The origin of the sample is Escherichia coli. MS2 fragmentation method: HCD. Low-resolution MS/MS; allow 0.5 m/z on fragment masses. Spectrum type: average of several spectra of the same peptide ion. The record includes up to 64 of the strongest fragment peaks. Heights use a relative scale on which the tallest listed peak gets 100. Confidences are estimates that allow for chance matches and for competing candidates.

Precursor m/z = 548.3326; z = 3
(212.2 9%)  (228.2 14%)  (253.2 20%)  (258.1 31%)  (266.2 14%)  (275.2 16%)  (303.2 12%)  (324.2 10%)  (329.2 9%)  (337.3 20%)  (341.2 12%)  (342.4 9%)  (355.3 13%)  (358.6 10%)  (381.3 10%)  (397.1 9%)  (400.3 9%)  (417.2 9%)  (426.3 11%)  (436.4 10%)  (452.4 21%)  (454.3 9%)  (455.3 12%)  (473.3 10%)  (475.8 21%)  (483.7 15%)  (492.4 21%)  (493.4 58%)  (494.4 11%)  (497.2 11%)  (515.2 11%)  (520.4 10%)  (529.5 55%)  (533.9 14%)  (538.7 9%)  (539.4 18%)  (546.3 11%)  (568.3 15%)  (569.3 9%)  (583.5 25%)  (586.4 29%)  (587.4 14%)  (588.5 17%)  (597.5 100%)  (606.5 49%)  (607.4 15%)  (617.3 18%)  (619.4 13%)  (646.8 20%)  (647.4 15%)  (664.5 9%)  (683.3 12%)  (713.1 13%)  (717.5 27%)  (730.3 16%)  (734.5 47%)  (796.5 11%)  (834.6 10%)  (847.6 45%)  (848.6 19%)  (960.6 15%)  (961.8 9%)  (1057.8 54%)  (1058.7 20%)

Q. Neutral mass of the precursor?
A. 1641.976 Da. Working: subtract the proton mass 1.00728 from the m/z, then multiply by 3.

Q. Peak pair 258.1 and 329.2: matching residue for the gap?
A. That is a gap of 71.1, so it matches alanine (A) (residue mass 71.0).

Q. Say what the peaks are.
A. 266.2 y2 +L(+6)K | 337.3 y3 +A | 436.4 y4 +V | 493.4 y5 +G | 606.5 y6 +L | 734.5 y7 +Q | 847.6 y8 +L | 960.6 y9 +L | 1057.8 y10 +P | 529.5 y10++ | 258.1 b3 +ADA | 329.2 b4 +A | 473.3 b6 +SG | 796.5 b9 +LPL | 588.5 y6-H2O | 717.5 y7-NH3 | 568.3 b7-H2O | 455.3 b6-H2O or b10++ | 586.4 b7 or y11++ | 494.4 y5 M+1 | 607.4 y6 M+1 | 848.6 y8 M+1 | 961.8 y9 M+1 | 1058.7 y10 M+1

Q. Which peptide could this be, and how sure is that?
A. ADAASGLPLLQLGVAL(+6)K
Match confidence: near certain